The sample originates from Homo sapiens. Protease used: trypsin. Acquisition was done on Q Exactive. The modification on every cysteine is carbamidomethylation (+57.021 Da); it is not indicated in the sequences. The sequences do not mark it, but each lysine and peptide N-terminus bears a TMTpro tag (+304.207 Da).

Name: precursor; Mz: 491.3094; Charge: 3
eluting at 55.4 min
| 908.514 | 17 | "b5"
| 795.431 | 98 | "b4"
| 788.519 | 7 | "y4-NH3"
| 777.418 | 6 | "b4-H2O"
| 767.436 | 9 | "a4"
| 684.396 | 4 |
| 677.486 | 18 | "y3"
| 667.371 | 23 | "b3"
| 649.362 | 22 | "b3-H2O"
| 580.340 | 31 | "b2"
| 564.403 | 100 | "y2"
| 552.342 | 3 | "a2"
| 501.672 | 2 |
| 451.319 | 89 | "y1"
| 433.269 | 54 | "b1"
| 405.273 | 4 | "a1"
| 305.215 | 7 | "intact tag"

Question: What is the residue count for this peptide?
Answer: Number of residues: 7.

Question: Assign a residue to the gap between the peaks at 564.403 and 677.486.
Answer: The spacing of 113.083 matches leucine or isoleucine (L/I), whose residue mass is 113.084.

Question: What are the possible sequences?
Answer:
1. QFSQILK	99%

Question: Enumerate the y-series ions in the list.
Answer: y1, y2 and y3.

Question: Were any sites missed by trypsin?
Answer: No missed sites.

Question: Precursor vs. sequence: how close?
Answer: The theoretical m/z is 491.3091, which gives an error of +0.6 ppm.